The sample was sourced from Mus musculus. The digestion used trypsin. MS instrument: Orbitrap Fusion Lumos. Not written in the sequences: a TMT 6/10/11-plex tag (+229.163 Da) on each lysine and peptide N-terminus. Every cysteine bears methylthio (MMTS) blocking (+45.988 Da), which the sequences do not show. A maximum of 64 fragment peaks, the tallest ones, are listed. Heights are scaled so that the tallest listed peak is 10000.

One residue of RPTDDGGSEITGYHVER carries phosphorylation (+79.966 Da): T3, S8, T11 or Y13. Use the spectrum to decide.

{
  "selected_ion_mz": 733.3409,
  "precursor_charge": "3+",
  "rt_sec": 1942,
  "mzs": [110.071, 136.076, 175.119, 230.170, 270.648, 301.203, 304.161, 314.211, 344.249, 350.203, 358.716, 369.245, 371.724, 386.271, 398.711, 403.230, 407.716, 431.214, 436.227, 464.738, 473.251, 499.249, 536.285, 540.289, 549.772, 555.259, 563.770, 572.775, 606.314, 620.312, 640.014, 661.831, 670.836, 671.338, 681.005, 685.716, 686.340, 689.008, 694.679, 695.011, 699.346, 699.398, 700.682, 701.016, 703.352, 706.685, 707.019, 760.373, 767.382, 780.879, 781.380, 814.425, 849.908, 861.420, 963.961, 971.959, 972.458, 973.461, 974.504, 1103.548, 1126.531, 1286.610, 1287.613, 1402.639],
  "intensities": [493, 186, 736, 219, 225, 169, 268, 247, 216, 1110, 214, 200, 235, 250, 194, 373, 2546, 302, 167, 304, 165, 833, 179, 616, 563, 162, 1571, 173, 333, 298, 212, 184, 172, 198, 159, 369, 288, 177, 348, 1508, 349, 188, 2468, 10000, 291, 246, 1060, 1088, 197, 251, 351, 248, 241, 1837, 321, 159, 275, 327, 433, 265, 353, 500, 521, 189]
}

What is seen for y7++ at 431.214, y7 at 861.420 and y8 at 974.504 fits S8 and does not fit T11. The evidence from b4++ at 350.203, b5++ at 407.716 and b7++ at 464.738 fits S8 and not T3. Fits S8, not Y13: y6 at 760.373, y7 at 861.420 and y8 at 974.504. S8 is the site: RPTDDGGS[Phospho]EITGYHVER.

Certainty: very high, 99%
Peaks accounted for: 175.119 y1 +R; 304.161 y2 +E; 403.230 y3 +V; 540.289 y4 +H; 270.648 y4++; 703.352 y5 +Y; 760.373 y6 +G; 861.420 y7 +T; 431.214 y7++; 974.504 y8 +I; 1103.548 y9 +E; 386.271 b1 +R; 699.398 b4 +PTD; 350.203 b4++; 814.425 b5 +D; 407.716 b5++; 436.227 b6++ +G; 464.738 b7++ +G; 1286.610 y12-H3PO4; 398.711 b5-H2O++; 499.249 b8-H3PO4++; 1126.531 b9-H3PO4; 563.770 b9-H3PO4++; 620.312 b10-H3PO4++; 670.836 b11-H3PO4++; 699.346 b12-H3PO4++; 780.879 b13-H3PO4++; 700.682 precursor-H3PO4+++; 110.071 immonium H; 136.076 immonium Y; 230.170 tag ion; 671.338 b11-H3PO4++ M+1; 781.380 b13-H3PO4++ M+1; 1287.613 y12-H3PO4 M+1